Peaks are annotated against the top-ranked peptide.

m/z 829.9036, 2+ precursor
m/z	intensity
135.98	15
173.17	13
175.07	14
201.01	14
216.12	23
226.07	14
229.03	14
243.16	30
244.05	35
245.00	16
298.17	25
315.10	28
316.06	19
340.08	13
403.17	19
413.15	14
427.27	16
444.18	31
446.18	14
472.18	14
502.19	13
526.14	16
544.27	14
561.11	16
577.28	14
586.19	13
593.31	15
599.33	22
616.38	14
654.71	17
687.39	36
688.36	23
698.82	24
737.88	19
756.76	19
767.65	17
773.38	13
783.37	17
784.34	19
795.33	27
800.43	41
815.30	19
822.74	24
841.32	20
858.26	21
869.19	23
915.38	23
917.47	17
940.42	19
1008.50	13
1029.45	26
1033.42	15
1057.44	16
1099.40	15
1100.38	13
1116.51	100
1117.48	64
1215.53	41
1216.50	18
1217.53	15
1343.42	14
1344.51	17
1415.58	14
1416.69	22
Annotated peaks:
y1 +R: 175.07
y3 +LD: 403.17
y4 +V: 502.19
y5 +N: 616.38
y6 +A: 687.39
y7 +L: 800.43
y8 +D: 915.38
y9 +N: 1029.45
y10 +S: 1116.51
y11 +V: 1215.53
y12 +E: 1344.51
y13 +A: 1415.58
b2 +NE: 244.05
b3 +A: 315.10
b4 +E: 444.18
y7-NH3: 783.37
b2-H2O: 226.07
b5-NH3: 526.14
b8-H2O: 841.32
a2: 216.12
y5-NH3 or y11-H2O²⁺: 599.33
y10 isotope: 1117.48
y11 isotope: 1216.50
Leading candidate: NEAEVSNDLANVLDR 99%
PTMs: none; Precursor mass error: +1.1 ppm; Intensity explained: 47%; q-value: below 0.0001; Neutral mass: 1657.793 Da

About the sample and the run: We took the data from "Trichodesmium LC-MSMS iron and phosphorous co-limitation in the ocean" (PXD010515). The material is from Trichodesmium erythraeum IMS101. The peptides come from proteins digested with trypsin. The instrument in this experiment was Orbitrap Fusion. The fragment scans are low resolution (about ±0.5 m/z).